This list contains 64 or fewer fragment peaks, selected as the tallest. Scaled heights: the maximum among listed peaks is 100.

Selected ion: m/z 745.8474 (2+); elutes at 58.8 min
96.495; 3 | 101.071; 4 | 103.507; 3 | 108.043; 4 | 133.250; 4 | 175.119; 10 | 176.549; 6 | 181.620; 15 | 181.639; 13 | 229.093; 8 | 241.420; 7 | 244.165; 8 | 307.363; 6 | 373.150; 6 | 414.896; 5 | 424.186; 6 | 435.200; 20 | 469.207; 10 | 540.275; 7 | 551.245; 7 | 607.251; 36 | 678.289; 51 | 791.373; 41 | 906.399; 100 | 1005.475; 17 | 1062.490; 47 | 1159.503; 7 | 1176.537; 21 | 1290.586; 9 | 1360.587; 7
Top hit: LSNNGVDLAGDMER
Reliability: 99%
Competing matches: n/a
Calculated mass: 1489.6831 Da
Precursor mass error: -1.9 ppm
Bonds covered: 10 of 13
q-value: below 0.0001
Precursor neutral mass: 1489.680 Da
What each peak is: y1 at 175.119 | y3 at 435.200 | y5 at 607.251 | y6 at 678.289 | y7 at 791.373 | y8 at 906.399 | y9 at 1005.475 | y10 at 1062.490 | y11 at 1176.537 | y12 at 1290.586 | y11-NH3 at 1159.503 | y13-NH3 at 1360.587 | b5-NH3 at 469.207 | int(NN) at 229.093 | int(SNNG) at 373.150

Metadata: Organism: Arabidopsis thaliana. The sample: genotype: DCS1 overexpression (YFP tag); treatment: immunoprecipitation bait DCS1 (YFP tag). Protein digestion was performed with trypsin. Fragmentation by HCD; spectra measured on Orbitrap Fusion.